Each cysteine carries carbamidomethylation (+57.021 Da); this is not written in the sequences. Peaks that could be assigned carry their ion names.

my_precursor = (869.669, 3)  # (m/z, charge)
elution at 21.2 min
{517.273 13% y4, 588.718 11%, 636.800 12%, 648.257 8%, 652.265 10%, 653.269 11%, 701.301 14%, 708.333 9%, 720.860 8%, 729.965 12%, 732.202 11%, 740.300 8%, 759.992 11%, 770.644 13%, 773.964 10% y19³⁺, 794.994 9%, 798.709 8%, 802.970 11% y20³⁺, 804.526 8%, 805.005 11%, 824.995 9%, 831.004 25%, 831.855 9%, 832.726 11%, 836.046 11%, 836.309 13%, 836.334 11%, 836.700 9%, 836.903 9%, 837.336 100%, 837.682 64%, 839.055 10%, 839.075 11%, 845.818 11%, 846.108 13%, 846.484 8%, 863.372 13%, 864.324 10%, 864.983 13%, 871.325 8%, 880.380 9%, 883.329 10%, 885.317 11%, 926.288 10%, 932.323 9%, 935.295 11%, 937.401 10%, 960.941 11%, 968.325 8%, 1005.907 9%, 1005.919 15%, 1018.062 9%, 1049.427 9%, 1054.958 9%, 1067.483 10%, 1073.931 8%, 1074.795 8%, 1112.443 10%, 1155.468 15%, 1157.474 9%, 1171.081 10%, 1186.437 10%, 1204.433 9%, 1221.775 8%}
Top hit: AESISSDEEVHES[Phospho]VDS[Phospho]DNQQNK [0.30]; alternatively AESIS[Phospho]SDEEVHES[Phospho]VDSDNQQNK [0.05]; alternatively AESISS[Phospho]DEEVHES[Phospho]VDSDNQQNK [0.05]
These differ only in where the modification sits.
Measured neutral mass: 2605.985 Da

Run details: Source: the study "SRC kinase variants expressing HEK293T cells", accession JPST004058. The biological material was derived from Homo sapiens. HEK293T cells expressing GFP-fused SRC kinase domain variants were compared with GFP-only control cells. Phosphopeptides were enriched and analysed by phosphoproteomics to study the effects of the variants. Sample conditions: strain: HEK293T; material: cell lysate; extract: TiO2 phosphopeptide enrichment; genotype: GFP only (control). Digestion enzyme: trypsin.